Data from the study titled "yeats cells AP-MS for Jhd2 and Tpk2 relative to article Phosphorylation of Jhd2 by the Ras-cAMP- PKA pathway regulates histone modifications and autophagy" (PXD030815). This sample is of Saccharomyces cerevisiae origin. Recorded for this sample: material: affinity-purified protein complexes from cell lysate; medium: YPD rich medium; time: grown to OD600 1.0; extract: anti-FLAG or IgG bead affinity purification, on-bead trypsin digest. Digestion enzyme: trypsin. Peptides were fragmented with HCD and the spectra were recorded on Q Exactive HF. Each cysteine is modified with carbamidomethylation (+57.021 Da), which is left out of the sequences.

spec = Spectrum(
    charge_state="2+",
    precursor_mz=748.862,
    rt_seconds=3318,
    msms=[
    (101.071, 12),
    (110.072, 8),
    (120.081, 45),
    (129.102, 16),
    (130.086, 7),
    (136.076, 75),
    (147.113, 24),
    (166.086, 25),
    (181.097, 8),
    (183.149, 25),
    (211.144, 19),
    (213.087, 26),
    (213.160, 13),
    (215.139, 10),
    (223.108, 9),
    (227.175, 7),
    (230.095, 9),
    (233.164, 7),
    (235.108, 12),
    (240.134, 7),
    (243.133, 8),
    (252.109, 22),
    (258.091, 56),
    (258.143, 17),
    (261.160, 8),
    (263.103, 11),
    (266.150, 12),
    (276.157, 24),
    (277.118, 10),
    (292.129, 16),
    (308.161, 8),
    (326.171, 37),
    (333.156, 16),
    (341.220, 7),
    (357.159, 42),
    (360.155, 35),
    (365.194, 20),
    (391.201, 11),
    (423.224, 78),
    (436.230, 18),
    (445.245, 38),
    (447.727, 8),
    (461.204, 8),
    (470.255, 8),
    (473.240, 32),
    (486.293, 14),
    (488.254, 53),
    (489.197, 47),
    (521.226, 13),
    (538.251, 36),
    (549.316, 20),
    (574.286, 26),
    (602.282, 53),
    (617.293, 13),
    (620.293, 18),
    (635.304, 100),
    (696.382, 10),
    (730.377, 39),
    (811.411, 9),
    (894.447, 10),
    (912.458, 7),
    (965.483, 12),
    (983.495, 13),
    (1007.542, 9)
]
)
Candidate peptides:
#1 NHIALFDTAYQGF | 99%
Intensity explained: 24% | Backbone bonds with an ion: 10 of 12 | Species: Saccharomyces cerevisiae | Observed mass: 1495.709 Da | Specificity: one end was not made by the enzyme | Stretches of unproven order: N1-H2, Y10-Q11
What each peak is:
m/z 101.071: Q immonium
m/z 110.072: H immonium
m/z 120.081: F immonium
m/z 136.076: Y immonium
m/z 166.086: y1
m/z 223.108: y2
m/z 252.109: b2
m/z 333.156: y3-H2O
m/z 365.194: b3
m/z 436.230: b4
m/z 447.727: b8-H2O++
m/z 549.316: b5
m/z 696.382: b6
m/z 811.411: b7
m/z 894.447: b8-H2O
m/z 912.458: b8
m/z 965.483: b9-H2O
m/z 983.495: b9